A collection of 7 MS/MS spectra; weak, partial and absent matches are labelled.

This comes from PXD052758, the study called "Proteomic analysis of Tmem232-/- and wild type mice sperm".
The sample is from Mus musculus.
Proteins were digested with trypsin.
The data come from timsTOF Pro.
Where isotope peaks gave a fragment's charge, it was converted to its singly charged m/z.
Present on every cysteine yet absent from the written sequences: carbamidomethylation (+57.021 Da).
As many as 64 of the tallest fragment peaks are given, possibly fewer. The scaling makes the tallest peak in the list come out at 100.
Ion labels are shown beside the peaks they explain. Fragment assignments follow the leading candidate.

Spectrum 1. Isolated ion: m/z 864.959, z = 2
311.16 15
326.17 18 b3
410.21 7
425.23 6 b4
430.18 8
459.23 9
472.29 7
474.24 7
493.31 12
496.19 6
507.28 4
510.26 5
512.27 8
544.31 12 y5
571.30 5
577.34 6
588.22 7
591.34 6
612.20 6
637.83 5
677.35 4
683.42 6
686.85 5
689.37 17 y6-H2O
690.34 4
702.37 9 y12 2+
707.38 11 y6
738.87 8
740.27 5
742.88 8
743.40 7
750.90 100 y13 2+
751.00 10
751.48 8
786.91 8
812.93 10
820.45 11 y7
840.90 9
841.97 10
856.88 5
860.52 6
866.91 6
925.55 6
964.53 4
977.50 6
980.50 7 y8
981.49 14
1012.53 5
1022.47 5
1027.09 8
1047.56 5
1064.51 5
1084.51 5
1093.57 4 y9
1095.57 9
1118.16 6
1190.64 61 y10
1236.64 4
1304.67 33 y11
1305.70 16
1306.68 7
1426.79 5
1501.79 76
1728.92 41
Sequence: DIPVNPLCIYRSPGK
Confidence in the match: 99%
Runners-up: none found
Share of listed intensity explained: 38%
Stretches of unproven order: D1-I2, R11-K15

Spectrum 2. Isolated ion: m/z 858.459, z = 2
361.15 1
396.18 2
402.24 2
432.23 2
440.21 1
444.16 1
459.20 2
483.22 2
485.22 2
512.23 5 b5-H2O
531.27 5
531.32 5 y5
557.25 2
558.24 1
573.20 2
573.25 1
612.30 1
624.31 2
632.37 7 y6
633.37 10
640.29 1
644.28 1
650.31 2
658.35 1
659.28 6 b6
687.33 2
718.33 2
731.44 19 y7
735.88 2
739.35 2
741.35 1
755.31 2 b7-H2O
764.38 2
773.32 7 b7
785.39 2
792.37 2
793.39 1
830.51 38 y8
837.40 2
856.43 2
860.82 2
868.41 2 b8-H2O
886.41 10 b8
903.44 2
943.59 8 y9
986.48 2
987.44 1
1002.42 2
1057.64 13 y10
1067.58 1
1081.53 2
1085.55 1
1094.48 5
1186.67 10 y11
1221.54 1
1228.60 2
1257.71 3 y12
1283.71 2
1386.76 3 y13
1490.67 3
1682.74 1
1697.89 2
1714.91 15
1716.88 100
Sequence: TVEEAENIVVTTGVVR
Confidence in the match: 99%
Runners-up: none found
Share of listed intensity explained: 40%
Stretches of unproven order: T1-E3, T12-R16

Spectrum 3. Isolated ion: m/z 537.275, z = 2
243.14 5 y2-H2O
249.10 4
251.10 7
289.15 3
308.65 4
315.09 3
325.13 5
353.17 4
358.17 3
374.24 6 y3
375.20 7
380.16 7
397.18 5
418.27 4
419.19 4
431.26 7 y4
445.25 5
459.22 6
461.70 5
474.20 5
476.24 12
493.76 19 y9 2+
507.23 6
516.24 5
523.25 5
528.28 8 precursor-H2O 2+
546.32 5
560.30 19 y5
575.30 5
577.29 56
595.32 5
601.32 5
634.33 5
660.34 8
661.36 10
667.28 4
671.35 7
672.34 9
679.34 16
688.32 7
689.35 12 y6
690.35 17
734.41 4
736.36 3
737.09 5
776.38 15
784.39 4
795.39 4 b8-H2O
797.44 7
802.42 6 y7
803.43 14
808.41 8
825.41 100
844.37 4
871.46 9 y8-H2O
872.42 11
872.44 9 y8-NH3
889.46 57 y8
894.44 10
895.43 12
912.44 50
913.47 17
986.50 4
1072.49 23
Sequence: SPSLEEGLNK
Confidence in the match: 99%
Runners-up: none found
Share of listed intensity explained: 22%
Stretches of unproven order: L8-K10

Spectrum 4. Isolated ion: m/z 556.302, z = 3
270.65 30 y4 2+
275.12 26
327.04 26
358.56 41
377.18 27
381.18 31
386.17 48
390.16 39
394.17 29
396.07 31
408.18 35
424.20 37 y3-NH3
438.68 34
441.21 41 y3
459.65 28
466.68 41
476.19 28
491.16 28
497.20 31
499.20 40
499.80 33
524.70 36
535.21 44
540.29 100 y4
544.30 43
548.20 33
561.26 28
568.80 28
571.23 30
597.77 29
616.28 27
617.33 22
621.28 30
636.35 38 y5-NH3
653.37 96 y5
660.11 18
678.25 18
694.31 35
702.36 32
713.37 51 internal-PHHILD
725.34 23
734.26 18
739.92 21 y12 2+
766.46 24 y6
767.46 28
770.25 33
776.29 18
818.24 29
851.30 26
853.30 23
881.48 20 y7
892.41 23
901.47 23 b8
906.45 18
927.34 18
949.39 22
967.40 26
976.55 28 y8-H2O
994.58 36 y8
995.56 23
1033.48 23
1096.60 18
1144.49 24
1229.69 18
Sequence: TSPHHILDILVHER
Confidence in the match: 99%
Runners-up: none found
Share of listed intensity explained: 27%
Stretches of unproven order: T1-S2, P3-I6, H12-R14

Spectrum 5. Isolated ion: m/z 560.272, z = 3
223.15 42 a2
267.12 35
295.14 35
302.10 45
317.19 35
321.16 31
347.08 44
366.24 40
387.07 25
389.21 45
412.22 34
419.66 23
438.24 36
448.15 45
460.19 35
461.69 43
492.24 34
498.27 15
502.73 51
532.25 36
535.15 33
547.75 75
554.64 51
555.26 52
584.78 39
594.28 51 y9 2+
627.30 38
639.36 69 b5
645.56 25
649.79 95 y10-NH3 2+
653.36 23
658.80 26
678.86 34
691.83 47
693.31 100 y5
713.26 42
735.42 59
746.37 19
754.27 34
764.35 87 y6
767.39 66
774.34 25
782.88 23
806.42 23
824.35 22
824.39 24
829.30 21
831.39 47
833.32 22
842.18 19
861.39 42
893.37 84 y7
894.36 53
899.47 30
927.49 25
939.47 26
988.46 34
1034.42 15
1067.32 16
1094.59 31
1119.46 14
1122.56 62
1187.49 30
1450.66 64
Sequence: LHIQFFEADEHHR
Confidence in the match: 90%
Runners-up: none found
Share of listed intensity explained: 21%
Stretches of unproven order: L1-Q4, D9-R13

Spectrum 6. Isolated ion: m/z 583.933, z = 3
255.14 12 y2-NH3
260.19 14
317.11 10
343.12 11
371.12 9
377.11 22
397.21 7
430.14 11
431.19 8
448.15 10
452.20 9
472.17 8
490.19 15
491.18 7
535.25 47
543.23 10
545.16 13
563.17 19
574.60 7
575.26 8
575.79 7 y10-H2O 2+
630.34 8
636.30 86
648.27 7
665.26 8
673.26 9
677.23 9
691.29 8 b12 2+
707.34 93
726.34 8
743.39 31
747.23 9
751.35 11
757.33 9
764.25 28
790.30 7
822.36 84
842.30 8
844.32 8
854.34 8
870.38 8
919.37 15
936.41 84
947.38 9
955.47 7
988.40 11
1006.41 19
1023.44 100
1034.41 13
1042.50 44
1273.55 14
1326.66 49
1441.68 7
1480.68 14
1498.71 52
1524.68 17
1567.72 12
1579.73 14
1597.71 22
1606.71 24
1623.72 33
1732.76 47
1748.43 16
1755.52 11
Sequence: SSEDYHLNSFSNPPR
Confidence in the match: 60%
Runners-up: SYNEHDDRVSFPQR [5%]; other [35%]

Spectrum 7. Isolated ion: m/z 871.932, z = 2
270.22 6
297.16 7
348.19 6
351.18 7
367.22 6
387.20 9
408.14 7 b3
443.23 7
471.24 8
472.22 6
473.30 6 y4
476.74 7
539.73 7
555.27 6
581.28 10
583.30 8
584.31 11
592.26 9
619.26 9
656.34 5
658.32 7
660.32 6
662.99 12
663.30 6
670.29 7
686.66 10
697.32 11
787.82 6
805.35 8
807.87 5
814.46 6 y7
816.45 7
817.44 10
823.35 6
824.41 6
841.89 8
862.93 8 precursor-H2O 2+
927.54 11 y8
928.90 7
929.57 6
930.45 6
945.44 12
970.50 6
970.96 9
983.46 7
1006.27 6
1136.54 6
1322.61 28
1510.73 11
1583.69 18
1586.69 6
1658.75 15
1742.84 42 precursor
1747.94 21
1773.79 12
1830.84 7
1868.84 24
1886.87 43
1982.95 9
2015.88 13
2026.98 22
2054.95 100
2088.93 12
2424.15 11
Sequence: EDYFNFLGHFTKPK
Confidence in the match: 90%
Runners-up: none found
Share of listed intensity explained: 11%
Stretches of unproven order: E1-Y3, F4-F6, G8-F10, T11-K14